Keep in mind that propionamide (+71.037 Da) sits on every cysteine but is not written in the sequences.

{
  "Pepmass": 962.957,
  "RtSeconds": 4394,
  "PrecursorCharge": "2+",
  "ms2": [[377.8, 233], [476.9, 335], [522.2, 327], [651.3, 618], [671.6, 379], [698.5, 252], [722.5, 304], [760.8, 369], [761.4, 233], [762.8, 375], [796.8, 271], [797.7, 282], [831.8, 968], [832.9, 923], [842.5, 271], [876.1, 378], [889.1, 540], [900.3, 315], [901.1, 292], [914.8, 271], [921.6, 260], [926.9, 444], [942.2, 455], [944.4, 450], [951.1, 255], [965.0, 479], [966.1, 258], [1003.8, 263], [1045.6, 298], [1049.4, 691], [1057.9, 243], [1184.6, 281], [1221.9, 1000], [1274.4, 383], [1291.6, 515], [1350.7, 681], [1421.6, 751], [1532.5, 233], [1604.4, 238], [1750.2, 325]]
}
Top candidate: FDAAVAEGDQAKAEEAFR (prob. 99%)
Calculated mass: 1923.8963 Da; Explained intensity: 45%; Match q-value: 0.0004; Protein's organism: Eubacterium maltosivorans; Measured neutral mass: 1923.899 Da
Marked peaks: y4 522.2; y5 651.3; y6 722.5; y14^2 760.8; b8 761.4; y15^2 796.8; y16^2 831.8; b17^2 or b9 876.1; y8 921.6; y9 1049.4; y11 1221.9; b13 1274.4; y12 1350.7; y13 1421.6; b15 1532.5

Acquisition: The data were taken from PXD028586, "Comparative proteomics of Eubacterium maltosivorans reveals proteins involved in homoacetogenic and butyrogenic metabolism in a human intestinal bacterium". Sample: Eubacterium maltosivorans. Cells harvested at late exponential phase; in-stage-tip preparation with DTT reduction, acrylamide alkylation, on-tip trypsin digestion on C18 membranes; nanoLC-MS/MS on an LTQ-Orbitrap XL. Recorded for this sample: material: cells; time: late exponential phase. Proteins were proteolysed with trypsin. Fragmentation was done with CID. Fragment tolerance: 0.5 m/z.